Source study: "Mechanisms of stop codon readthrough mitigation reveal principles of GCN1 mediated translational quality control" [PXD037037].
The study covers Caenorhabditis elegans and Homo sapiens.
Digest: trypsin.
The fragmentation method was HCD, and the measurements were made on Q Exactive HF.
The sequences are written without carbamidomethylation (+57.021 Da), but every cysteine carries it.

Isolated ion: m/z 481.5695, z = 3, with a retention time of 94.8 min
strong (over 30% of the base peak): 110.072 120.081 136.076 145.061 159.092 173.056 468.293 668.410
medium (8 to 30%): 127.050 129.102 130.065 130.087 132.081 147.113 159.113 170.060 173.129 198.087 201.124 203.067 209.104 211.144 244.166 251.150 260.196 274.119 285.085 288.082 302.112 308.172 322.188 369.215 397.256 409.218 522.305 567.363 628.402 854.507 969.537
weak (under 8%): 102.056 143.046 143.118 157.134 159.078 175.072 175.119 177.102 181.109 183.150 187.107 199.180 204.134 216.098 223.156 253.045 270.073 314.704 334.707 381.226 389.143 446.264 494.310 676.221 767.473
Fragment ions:
* 110.072 = immonium H
* 129.102 = y1-18
* 130.087 = y1-17
* 145.061 = a2
* 147.113 = y1
* 159.092 = immonium W
* 159.113 = internal-SV-28
* 173.056 = b2
* 173.129 = internal-VT-28
* 175.072 = internal-DS-28
* 181.109 = internal-AH-28
* 187.107 = internal-SV
* 201.124 = internal-VT
* 203.067 = internal-DS
* 209.104 = internal-AH
* 223.156 = internal-HL-28
* 251.150 = internal-HL
* 260.196 = y2
* 270.073 = b3-18
* 274.119 = internal-DW-28
* 288.082 = b3
* 302.112 = internal-DW
* 308.172 = internal-VAH
* 322.188 = internal-AHL
* 334.707 = y6(2+)
* 389.143 = internal-WDS
* 397.256 = y3
* 409.218 = internal-TVAH
* 468.293 = y4
* 567.363 = y5
* 668.410 = y6
* 676.221 = b6
* 767.473 = y7
* 854.507 = y8
* 969.537 = y9
Putative IDs:
* DGDWDSVTVAHLK, confident, 99%
Modifications: none; Calculated monoisotopic mass: 1441.6838 Da; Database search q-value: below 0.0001; Protein: MICOS complex subunit MIC60-2 (immt-2, Q9XXN2); Residues: 193-205; Organism: Caenorhabditis elegans; Residues the ladder does not order: D1-G2